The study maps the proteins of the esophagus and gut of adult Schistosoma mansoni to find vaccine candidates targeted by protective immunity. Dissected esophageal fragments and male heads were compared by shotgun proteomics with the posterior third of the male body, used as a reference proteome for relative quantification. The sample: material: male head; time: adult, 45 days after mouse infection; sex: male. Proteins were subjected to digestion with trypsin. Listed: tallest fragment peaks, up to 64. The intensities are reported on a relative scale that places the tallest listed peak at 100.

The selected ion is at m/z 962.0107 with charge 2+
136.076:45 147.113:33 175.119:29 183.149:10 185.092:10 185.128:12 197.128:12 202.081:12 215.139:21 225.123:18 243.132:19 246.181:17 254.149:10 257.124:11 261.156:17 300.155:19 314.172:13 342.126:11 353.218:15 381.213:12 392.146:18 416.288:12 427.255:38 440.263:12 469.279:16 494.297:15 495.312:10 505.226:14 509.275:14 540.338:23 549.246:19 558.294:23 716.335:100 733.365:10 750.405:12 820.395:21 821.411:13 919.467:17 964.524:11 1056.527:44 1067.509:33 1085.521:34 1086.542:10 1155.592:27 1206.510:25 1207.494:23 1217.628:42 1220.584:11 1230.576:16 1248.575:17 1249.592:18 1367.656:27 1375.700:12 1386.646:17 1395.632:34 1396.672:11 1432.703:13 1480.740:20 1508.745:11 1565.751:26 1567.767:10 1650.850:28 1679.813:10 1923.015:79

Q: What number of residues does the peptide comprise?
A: It contains 17 residues.

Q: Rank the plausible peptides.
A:
1. ELGVQQLVHVSALC[+57.0215]QNK (99%)

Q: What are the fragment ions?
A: y(1) = 147.113 | y(2) = 261.156 | y(4) = 549.246 | y(6) = 733.365 | y(7) = 820.395 | y(8) = 919.467 | y(9) = 1056.527 | y(10) = 1155.592 | b(2) = 243.132 | b(3) = 300.155 | y(6)-NH3 = 716.335 | b(2)-H2O = 225.123 | b(4)-H2O = 381.213 | b(5)-H2O = 509.275 | b(7)-H2O = 750.405 | a(2) = 215.139 | prec = 1923.015 | VQQL internal = 469.279